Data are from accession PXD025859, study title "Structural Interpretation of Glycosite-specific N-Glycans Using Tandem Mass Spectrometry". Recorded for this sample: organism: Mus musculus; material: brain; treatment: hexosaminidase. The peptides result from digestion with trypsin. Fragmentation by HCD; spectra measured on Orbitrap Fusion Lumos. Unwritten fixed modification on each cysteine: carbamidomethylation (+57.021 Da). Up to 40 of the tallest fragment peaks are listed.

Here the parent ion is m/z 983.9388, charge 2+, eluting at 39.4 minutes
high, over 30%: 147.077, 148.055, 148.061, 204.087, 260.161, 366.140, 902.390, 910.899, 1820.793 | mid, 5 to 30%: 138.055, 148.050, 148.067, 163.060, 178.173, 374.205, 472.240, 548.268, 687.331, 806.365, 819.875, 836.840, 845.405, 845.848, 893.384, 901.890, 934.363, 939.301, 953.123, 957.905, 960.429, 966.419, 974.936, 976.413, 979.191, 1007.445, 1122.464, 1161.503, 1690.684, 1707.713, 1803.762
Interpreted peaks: y1 147.077; y2 260.161; y3 374.205; b5 472.240; y5 548.268; b7 687.331; y8 806.365; b9 845.405; y9-H2O 902.390; b10 960.429; prec-H2O++ 974.936; y10 1007.445; y11 1122.464; b12 1161.503; b18-NH3 1690.684; b18 1707.713; b19-NH3 1803.762; b19 1820.793
Rank 1: ALASETNGTDSNGSNSSNIQ
Probability: 90%
PTMs: none
Monoisotopic mass: 1965.8512 Da
Precursor error: +6.0 ppm
Intensity explained: 38%
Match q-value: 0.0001